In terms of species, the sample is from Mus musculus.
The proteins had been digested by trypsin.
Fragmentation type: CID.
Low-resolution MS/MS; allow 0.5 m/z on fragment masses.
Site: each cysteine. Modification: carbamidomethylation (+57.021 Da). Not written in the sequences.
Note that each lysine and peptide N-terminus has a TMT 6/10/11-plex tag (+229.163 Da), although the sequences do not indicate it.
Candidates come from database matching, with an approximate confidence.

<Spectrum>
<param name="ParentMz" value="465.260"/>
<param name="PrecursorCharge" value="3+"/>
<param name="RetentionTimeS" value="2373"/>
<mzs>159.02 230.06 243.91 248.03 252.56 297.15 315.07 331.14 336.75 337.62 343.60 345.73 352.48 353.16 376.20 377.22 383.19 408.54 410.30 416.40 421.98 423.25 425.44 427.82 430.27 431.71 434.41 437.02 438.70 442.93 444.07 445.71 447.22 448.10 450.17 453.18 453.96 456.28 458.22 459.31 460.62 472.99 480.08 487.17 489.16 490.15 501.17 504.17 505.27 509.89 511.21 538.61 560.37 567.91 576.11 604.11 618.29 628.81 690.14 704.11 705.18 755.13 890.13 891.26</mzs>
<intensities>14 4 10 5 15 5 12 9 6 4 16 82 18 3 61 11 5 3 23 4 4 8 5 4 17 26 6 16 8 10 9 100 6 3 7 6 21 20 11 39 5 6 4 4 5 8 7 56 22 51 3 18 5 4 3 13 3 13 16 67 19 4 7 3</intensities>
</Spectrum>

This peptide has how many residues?
Residue count: 7.

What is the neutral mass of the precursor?
Subtract 1.00728 from the m/z and multiply the result by 3: 1392.758 Da.

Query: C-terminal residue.
That is lysine (K).

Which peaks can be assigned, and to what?
376.20 = y1 +K, 504.17 = y2 +Q, 252.56 = y2++, 690.14 = y3 +W, 345.73 = y3++, 453.18 = y5++ +SQ, 489.16 = b2 +VC, 576.11 = b3 +S, 704.11 = b4 +Q, 352.48 = b4++, 890.13 = b5 +W, 445.71 = b5++, 509.89 = b6++ +Q, 487.17 = y2-NH3, 343.60 = b4-H2O++, 459.31 = prec-H2O+++, 159.02 = Imm-W, 377.22 = y1 13C, 505.27 = y2 13C, 705.18 = b4 13C, 891.26 = b5 13C

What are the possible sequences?
VCSQWQK [0.95]

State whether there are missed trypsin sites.
Missed cleavages: none.

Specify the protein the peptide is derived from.
Protein phosphatase 1F (Ppm1f, Q8CGA0), residues 133 to 139.

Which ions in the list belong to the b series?
b2, b3, b4, b5 and b6.

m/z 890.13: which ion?
Ion b5 is the peak at m/z 890.13: the first 5 residues (VCSQW), charge 1+.